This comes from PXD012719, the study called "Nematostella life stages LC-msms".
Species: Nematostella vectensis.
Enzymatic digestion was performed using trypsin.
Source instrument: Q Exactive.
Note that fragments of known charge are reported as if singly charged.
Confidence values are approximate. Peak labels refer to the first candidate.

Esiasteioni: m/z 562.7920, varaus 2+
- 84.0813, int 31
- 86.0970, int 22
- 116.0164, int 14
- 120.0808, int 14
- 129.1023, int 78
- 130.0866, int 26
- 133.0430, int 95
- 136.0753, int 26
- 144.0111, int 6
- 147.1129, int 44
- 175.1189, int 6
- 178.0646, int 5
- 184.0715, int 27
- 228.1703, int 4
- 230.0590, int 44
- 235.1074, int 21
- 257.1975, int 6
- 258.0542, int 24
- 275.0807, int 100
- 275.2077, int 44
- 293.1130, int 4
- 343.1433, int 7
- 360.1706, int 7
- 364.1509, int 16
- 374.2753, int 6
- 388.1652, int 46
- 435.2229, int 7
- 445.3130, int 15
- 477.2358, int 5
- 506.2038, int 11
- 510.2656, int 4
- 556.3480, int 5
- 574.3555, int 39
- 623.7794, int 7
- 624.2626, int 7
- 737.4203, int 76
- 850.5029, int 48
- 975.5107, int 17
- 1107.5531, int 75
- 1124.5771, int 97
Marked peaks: 147.1129: y1 +K, 275.2077: y2 +K, 374.2753: y3 +V, 445.3130: y4 +A, 574.3555: y5 +E, 737.4203: y6 +Y, 850.5029: y7 +L, 275.0807: b2 +C(+57.02)N, 388.1652: b3 +L, 129.1023: y1-H2O, 130.0866: y1-NH3, 257.1975: y2-H2O, 556.3480: y5-H2O, 258.0542: b2-NH3, 133.0430: a1, 360.1706: a3, 1124.5771: prec, 228.1703: int(VK), 293.1130: int(YE), 364.1509: int(YEA), 477.2358: int(LYEA), 84.0813: immonium K-NH3, 86.0970: immonium L/I, 136.0753: immonium Y
Ranking:
  C(+57.02)NLYEAVKK: secure
Mods: carbamidomethylation on C1; Theoretical neutral mass: 1123.5696 Da; Error: -0.1 ppm; Bonds covered: 7 of 8; Protein match: Uncharacterized protein (NEMVEDRAFT_v1g245153, A7SGM0); Location: 178-186; Observed mass: 1123.569 Da; Order not shown by the fragments: C1-N2